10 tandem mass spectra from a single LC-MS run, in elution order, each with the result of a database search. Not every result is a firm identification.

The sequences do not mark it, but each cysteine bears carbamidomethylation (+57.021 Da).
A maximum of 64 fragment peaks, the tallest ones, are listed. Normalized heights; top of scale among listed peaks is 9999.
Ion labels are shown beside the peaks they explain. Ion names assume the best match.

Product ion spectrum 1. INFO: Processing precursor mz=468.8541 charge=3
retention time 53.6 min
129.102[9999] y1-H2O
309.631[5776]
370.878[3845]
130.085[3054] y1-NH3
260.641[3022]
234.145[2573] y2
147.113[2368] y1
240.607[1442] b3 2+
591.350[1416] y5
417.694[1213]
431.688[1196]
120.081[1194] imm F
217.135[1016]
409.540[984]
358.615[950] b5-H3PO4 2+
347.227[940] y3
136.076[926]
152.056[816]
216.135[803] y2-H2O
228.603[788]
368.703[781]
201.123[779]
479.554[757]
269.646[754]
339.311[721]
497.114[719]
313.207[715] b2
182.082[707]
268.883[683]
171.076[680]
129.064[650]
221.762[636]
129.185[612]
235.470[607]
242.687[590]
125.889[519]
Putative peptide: RRS(ph)S(ph)S(ph)PFLSK
Reliability: firm, 98%
Calculated monoisotopic mass: 1403.5401 Da

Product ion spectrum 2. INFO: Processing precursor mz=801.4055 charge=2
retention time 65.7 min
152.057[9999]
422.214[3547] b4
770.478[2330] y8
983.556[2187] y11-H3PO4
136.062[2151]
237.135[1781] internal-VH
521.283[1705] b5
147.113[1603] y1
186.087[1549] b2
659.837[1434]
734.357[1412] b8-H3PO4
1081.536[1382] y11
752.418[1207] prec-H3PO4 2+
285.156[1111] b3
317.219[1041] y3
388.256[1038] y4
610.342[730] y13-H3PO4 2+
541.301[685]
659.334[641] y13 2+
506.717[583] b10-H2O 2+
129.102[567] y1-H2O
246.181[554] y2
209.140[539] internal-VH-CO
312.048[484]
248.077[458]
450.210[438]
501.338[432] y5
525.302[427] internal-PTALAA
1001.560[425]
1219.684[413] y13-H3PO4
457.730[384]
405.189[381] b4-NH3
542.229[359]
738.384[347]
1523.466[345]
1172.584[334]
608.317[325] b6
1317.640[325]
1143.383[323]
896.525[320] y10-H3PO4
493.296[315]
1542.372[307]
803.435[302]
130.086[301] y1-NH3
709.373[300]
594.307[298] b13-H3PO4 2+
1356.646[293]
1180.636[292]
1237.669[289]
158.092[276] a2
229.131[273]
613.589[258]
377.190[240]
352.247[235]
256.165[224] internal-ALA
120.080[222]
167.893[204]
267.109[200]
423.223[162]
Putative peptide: NAVHVSGS(ph)PTALAAVK
Reliability: firm, 98%
Calculated monoisotopic mass: 1600.7974 Da; Termini: one end was not made by the enzyme

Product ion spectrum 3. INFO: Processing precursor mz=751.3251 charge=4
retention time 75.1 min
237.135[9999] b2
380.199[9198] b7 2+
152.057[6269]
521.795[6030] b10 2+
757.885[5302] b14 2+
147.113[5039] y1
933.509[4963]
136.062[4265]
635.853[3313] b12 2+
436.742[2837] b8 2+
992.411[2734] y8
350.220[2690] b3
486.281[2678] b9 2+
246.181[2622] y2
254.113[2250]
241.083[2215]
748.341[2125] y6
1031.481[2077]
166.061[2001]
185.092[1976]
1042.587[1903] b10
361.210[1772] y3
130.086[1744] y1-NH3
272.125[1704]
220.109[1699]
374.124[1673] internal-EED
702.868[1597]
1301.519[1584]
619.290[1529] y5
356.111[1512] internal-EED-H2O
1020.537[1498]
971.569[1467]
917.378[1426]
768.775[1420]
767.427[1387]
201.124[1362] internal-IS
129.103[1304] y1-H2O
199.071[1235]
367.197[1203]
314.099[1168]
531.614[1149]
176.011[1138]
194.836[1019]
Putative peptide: VHISGQHLVAVEEDAES(ph)EDEEEEDVK
Reliability: firm, 99%
Calculated monoisotopic mass: 3001.2714 Da; Termini: one end was not made by the enzyme

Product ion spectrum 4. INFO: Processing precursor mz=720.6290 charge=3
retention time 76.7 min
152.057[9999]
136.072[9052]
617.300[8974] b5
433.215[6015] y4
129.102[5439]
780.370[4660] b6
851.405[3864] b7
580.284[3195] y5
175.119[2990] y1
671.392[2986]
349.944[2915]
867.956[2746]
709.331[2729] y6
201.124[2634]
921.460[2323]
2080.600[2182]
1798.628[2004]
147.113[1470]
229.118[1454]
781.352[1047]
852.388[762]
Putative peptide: RFPTDYASTS(ph)EDEFGSNR at M+1
Reliability: tentative, 45%
Other possibilities: RFPTDYAST(ph)SEDEFGSNR at M+1 (speculative, 25%); RFPTDYAS(ph)TSEDEFGSNR at M+1 (speculative, 20%)

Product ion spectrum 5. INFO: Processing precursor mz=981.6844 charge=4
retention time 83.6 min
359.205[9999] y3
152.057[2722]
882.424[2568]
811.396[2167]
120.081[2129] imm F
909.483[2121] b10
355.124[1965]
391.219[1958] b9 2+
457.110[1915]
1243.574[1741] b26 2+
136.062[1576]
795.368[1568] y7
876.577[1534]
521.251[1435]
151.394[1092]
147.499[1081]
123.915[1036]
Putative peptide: GRPASLAGAQFGGSGLEDRPSSGSWGSGDQS(ph)SSSFDPSR at M+2
Reliability: speculative, 10%
Other possibilities: GRPASLAGAQFGGSGLEDRPSSGSWGS(ph)GDQSSSSFDPSR at M+2 (speculative, 10%); GRPASLAGAQFGGSGLEDRPSSGSWGSGDQSS(ph)SSFDPSR at M+2 (speculative, 10%); GRPASLAGAQFGGSGLEDRPSSGS(ph)WGSGDQSSSSFDPSR at M+2 (speculative, 5%)

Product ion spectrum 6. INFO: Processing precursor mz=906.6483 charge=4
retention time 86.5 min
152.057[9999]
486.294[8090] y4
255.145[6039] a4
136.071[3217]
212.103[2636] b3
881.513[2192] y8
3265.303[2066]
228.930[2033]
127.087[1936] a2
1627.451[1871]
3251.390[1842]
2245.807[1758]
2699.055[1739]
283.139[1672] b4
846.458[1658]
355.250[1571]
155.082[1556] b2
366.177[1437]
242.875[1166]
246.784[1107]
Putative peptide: GPGAPGLAHLQES(ph)QAGS(ph)DT(ph)DVEEGKAPQAVPLEK
Reliability: tentative, 45%

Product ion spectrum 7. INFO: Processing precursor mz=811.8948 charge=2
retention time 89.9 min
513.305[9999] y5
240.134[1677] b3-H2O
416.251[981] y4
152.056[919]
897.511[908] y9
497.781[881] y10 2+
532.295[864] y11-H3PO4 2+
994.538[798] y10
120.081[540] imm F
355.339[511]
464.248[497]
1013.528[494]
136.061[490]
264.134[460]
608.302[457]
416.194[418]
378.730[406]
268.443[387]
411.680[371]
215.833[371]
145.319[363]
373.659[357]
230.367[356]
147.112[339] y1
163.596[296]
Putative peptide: GSLFGS(ph)PPTSVPPATK
Reliability: good, 90%
Calculated monoisotopic mass: 1621.7753 Da; Termini: one end was not made by the enzyme

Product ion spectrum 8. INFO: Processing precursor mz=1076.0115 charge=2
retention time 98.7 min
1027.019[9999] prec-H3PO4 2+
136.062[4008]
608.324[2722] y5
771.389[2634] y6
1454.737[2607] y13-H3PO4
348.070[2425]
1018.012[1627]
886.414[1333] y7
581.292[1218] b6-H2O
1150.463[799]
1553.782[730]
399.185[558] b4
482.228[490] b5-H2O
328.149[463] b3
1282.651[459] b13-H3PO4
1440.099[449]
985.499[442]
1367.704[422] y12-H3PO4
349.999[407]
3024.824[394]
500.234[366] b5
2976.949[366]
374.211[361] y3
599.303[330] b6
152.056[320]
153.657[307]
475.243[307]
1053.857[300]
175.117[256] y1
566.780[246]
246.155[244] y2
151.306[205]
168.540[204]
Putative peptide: PTEATVSLS(ph)SLVDYPHQAR
Reliability: tentative, 50%
Other possibilities: PTEATVSLSS(ph)LVDYPHQAR (tentative, 40%); PTEATVS(ph)LSSLVDYPHQAR (speculative, 5%)

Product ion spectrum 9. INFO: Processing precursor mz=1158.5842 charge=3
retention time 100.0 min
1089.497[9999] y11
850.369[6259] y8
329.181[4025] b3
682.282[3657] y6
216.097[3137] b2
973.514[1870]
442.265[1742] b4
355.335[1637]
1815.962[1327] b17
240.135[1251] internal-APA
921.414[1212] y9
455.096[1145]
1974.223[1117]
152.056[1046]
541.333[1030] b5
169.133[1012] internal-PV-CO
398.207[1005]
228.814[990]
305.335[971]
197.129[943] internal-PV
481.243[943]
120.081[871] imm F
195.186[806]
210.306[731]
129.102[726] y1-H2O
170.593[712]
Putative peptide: SQLLVKPISADQMFVSAPVNSTAPAAPAPSSS(ph)PK
Reliability: tentative, 60%
Other possibilities: SQLLVKPISADQMFVSAPVNSTAPAAPAPSS(ph)SPK (speculative, 20%); SQLLVKPISADQMFVSAPVNSTAPAAPAPS(ph)SSPK (speculative, 5%)

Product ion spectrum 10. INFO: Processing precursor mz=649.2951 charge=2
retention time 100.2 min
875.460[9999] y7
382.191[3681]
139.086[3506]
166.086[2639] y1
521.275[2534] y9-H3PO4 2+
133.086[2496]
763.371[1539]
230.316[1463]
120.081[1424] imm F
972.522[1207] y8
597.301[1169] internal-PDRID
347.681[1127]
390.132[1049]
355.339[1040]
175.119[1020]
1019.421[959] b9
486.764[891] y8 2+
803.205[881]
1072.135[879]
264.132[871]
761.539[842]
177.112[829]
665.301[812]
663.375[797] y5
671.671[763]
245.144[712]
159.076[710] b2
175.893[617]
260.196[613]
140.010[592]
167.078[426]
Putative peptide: ASS(ph)PPDRIDIF
Reliability: firm, 99%
Calculated monoisotopic mass: 1296.5751 Da; Termini: one end was not made by the enzyme

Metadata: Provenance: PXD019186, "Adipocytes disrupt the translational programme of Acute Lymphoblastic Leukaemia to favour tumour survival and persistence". Biological source: Homo sapiens. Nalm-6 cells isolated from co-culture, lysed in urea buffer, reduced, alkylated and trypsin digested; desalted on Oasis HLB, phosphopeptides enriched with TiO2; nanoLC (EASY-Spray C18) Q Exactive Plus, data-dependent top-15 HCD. The sample: strain: Nalm-6; material: leukaemia cells isolated from co-culture; health: acute lymphoblastic leukaemia; medium: RPMI 1640 with 10% FBS; extract: phosphopeptides (TiO2 enrichment). Digestion: trypsin.